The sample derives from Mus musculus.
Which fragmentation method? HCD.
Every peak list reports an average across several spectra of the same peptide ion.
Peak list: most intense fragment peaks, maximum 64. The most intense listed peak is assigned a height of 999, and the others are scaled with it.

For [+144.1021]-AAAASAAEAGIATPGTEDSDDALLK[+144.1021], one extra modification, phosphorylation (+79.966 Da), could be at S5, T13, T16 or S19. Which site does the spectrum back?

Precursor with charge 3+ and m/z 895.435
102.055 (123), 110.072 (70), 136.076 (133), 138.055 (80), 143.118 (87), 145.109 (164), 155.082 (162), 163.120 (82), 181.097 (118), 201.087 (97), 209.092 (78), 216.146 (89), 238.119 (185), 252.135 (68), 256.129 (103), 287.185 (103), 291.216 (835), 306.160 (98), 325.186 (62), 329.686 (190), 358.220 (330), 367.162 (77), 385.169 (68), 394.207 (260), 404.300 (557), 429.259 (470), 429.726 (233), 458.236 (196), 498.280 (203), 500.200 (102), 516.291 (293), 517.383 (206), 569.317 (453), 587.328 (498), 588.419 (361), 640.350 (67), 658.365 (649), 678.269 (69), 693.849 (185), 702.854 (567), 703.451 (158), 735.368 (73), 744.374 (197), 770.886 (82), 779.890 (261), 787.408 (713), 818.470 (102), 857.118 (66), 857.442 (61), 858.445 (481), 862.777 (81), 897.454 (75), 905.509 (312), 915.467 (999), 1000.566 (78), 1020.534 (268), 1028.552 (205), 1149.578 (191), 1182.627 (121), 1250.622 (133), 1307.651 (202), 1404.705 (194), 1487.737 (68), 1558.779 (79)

There is a fit between y12++ at 702.854, y11 at 1307.651 and y12 at 1404.705 and T13, and none between y12++ at 702.854, y11 at 1307.651 and y12 at 1404.705 and T16. ion(s): y12++ at 702.854, y7 at 905.509 and y8 at 1020.534 | fits: T13 | does not fit: S19. With the modification on T13 there is a fit to b7 at 658.365, b8 at 787.408 and b10 at 915.467; with it on S5 there is not. Site assignment: T13 ([+144.1021]-AAAASAAEAGIAT[+79.9663]PGTEDSDDALLK[+144.1021]).

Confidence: near certain
Peaks accounted for: 102.06 (immonium E), 145.11 (tag ion), 155.08 (PG internal), 201.09 (AE internal), 216.15 (b1), 238.12 (PGT-H2O internal), 256.13 (PGT internal), 287.19 (b2), 291.22 (y1), 358.22 (b3), 385.17 (PGTE internal), 404.30 (y2), 429.26 (b4), 498.28 (b5-H2O), 500.20 (PGTED internal), 516.29 (b5), 517.38 (y3), 569.32 (b6-H2O), 587.33 (b6), 588.42 (y4), 640.35 (b7-H2O), 658.37 (b7), 693.85 (y12-H2O++), 702.85 (y12++), 703.45 (y5), 744.37 (y13-H3PO4++), 779.89 (y14-H3PO4++), 787.41 (b8), 818.47 (y6), 858.45 (b9), 862.78 (precursor-H3PO4+++), 897.45 (b10-H2O), 905.51 (y7), 915.47 (b10), 1000.57 (a11), 1020.53 (y8), 1028.55 (b11), 1149.58 (y9), 1182.63 (b13-H3PO4), 1250.62 (y10), 1307.65 (y11), 1404.71 (y12), 1487.74 (y13-H3PO4), 1558.78 (y14-H3PO4)